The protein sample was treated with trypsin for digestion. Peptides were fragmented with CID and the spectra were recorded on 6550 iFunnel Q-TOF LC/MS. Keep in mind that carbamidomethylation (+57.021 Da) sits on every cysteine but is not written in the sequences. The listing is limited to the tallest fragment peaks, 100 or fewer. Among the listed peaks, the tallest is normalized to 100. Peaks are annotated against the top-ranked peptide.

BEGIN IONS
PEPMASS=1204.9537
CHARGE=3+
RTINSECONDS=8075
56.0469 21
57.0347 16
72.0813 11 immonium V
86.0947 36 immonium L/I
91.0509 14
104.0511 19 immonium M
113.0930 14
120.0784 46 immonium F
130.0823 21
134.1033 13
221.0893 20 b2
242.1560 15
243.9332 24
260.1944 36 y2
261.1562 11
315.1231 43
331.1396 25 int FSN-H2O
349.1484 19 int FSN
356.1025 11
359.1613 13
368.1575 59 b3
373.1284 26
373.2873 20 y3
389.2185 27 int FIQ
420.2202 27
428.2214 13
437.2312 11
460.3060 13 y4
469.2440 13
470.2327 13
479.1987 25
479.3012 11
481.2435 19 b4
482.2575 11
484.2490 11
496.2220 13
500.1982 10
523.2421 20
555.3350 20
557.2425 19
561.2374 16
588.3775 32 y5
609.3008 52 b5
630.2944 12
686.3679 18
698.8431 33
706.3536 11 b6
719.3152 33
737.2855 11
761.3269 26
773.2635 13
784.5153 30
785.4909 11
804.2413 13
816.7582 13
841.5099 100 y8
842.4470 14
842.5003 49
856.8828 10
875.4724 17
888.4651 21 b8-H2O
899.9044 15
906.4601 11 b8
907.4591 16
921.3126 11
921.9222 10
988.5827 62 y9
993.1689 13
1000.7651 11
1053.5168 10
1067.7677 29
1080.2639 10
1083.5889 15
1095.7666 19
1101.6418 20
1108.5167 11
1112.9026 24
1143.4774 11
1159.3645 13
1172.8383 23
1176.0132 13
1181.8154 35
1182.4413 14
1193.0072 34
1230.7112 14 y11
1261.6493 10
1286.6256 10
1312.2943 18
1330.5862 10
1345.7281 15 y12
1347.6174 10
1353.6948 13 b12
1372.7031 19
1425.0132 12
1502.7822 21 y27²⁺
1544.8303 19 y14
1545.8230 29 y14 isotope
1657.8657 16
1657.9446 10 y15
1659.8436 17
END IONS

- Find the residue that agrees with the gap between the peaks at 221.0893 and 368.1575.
  Observed 147.0682, residue mass 147.0684, matched to phenylalanine (F).

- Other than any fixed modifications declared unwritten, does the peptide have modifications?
  None.

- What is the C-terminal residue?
  Residue: lysine (K).

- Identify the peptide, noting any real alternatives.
  GYFIQPTVFSNVQDDMLIAQDEIFGPVQSILK
P(correct): 0.99

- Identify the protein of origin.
  aldehyde dehydrogenase (NAD(+)) (L484_014994, W9RMT5, Morus notabilis), residues 423 to 454.

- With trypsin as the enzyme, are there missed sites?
  Zero missed sites.